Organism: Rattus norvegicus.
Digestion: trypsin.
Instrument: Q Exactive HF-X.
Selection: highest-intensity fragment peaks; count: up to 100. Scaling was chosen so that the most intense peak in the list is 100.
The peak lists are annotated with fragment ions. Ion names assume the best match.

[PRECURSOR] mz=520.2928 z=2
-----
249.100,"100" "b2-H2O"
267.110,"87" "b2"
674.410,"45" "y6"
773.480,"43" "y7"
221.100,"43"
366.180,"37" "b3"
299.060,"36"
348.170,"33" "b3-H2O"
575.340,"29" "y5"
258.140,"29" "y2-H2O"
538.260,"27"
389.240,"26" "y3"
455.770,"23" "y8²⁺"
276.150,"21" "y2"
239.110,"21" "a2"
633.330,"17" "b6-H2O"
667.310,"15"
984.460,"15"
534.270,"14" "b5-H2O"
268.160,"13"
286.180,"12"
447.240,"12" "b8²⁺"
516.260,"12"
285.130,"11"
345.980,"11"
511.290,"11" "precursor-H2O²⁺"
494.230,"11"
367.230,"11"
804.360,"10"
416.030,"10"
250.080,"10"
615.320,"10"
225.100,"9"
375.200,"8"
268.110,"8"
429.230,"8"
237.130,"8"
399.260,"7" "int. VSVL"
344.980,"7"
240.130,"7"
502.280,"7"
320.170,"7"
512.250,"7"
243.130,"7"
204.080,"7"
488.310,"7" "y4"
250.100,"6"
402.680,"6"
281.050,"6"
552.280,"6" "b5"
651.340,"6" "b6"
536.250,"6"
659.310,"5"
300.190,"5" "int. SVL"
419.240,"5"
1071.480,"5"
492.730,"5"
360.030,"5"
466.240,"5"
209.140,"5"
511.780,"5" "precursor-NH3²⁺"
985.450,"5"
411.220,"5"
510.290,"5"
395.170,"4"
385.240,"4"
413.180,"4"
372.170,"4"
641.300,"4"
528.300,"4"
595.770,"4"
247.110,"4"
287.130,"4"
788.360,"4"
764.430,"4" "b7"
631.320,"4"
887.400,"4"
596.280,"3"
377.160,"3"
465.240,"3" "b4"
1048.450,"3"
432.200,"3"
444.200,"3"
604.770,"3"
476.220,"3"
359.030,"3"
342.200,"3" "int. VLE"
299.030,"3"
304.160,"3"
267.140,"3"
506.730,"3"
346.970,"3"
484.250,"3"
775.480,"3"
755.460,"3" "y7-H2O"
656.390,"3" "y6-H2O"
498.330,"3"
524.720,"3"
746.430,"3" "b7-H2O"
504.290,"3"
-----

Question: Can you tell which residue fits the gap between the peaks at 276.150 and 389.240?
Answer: Difference 113.090, in line with leucine or isoleucine (L/I) (residue mass 113.084).

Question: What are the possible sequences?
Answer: EHVVSVLEK (99%)